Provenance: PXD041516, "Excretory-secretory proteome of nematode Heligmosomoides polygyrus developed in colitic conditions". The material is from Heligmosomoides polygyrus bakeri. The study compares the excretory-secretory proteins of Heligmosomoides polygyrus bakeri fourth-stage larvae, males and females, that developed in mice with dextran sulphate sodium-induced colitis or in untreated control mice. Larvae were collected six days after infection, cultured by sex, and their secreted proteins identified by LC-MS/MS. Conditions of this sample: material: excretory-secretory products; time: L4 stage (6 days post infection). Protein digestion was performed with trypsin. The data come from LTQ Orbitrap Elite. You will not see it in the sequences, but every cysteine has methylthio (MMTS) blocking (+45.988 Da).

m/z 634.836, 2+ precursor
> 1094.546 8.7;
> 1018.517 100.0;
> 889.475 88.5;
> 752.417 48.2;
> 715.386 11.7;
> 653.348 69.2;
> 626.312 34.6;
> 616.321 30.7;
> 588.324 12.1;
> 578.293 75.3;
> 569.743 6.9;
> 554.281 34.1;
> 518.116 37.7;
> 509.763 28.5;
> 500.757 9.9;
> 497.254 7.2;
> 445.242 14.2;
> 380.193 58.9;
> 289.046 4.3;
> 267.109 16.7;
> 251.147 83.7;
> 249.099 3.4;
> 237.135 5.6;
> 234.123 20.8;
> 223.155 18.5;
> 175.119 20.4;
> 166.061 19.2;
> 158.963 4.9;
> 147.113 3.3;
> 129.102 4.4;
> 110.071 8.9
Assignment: LHEHVVGNAHR [99%]
Elemental formula: C54H85N21O15
Theoretical neutral mass: 1267.6534 Da
Explained intensity: 85%
Cleavages seen: 8 of 10
Protein: AP_endonuc_2 domain-containing protein (HPBE_LOCUS26394, A0A183GUM5)
Residues: 68-78
Neutral mass: 1267.657 Da
Order not fixed by the main ion series: N8-H10
Peak labels: {"175.12": "y_1", "497.25": "y_4", "554.28": "y_5", "653.35": "y_6", "752.42": "y_7", "889.48": "y_8", "445.24": "y_8^2", "1018.52": "y_9", "509.76": "y_9^2", "578.29": "y_10^2", "251.15": "b_2", "380.19": "b_3", "616.32": "b_5", "715.39": "b_6", "1094.55": "b_10", "500.76": "y_9-H2O^2", "223.16": "a_2", "588.32": "a_5", "237.14": "internal-HV", "249.10": "internal-HE-H2O", "267.11": "internal-HE", "110.07": "imm. H"}